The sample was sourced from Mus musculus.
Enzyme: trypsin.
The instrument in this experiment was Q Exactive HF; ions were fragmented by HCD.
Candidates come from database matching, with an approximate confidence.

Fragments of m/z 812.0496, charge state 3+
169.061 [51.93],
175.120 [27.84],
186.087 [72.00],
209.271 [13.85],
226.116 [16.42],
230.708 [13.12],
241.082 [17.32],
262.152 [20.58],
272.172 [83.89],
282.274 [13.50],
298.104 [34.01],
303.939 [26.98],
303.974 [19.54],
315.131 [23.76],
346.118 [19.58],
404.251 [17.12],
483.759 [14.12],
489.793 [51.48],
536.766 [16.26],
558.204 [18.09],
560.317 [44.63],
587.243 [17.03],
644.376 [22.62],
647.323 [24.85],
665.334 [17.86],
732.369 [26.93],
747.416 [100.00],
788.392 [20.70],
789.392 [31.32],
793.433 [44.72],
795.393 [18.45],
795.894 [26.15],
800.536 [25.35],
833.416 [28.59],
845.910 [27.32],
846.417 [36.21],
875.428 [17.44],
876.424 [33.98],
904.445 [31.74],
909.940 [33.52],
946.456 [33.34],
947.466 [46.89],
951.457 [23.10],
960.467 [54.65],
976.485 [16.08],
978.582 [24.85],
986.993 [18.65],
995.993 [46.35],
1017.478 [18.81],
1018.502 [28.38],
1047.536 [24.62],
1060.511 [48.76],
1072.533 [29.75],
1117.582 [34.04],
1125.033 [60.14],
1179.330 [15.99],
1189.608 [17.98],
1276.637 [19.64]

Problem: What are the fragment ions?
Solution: 175.120 is y1 | 560.317 is y5 | 732.369 is y7 | 833.416 is y8 | 904.445 is y9 | 1072.533 is y11 | 536.766 is y11^2 | 795.393 is y15^2 | 845.910 is y16^2 | 909.940 is y17^2 | 960.467 is y18^2 | 995.993 is y19^2 | 1060.511 is y20^2 | 1125.033 is y21^2 | 186.087 is b2 | 315.131 is b3 | 951.457 is y18-H2O^2 | 986.993 is y19-H2O^2 | 169.061 is b2-NH3 | 298.104 is b3-NH3 | 795.894 is y15^2 iso1 | 846.417 is y16^2 iso1

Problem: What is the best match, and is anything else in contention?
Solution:
1. GQEEATQTTMREPAATGDVQGTR, 99%

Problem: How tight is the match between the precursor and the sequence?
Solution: Theory gives m/z 812.0470; the error is then +3.3 ppm.

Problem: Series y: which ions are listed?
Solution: y1, y5, y7, y8, y9, y11, y15, y16, y17, y18, y19, y20 and y21.